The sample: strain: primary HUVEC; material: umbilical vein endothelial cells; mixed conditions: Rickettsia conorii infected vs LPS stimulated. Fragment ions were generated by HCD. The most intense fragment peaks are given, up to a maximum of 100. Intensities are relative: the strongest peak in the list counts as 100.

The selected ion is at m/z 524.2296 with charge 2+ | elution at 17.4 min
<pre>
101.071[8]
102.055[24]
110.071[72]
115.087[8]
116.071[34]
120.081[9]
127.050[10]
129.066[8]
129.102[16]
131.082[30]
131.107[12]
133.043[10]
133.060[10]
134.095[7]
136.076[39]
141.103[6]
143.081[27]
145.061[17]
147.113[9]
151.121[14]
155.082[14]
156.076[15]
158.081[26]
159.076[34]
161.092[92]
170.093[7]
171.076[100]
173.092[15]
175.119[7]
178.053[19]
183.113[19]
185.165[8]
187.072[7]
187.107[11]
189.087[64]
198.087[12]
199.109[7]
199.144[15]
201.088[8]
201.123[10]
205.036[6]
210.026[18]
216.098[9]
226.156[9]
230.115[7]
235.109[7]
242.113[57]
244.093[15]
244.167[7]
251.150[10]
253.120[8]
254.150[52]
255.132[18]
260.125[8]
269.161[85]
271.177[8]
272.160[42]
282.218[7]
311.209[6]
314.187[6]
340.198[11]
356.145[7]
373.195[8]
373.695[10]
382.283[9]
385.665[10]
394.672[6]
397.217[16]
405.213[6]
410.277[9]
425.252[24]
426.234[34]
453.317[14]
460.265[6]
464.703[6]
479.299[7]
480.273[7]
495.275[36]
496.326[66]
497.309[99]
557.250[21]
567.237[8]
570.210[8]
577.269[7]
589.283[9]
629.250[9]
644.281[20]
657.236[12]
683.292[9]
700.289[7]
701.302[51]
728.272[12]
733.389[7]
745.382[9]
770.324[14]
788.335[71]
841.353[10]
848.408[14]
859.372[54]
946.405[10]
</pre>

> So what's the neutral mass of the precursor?
Computed: 1046.445 Da. Method: (m/z − 1.00728) × 2.

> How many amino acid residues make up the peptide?
A total of 11 residues.

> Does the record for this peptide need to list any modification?
Yes, the peptide has carbamidomethylation on C7.

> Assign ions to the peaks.
- immonium H, 110.071
- immonium C(cam), 133.043
- a(2), 161.092
- b(2)-H2O, 171.076
- b(2), 189.087
- ASG-H2O internal, 198.087
- ASG internal, 216.098
- b(3)-H2O, 242.113
- y(2)-H2O, 251.150
- b(3), 260.125
- y(2), 269.161
- y(3), 340.198
- y(8)-H2O²⁺, 385.665
- y(8)²⁺, 394.672
- y(4), 397.217
- y(10)-H2O²⁺, 464.703
- y(5), 557.250
- y(6), 644.281
- y(7)-H2O, 683.292
- y(7), 701.302
- y(8)-H2O, 770.324
- y(8), 788.335
- y(9)-H2O, 841.353
- y(9), 859.372
- y(10), 946.405

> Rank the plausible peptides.
TSASGSC[+57.0215]GAHL [99%]

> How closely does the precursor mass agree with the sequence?
Compared with the calculated m/z (524.2298), the error amounts to -0.4 ppm.

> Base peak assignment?
At m/z 171.076 the ion is b(2)-H2O, which denotes the first 2 residues (TS), charge 1+ after loss of water.

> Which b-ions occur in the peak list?
b2 and b3.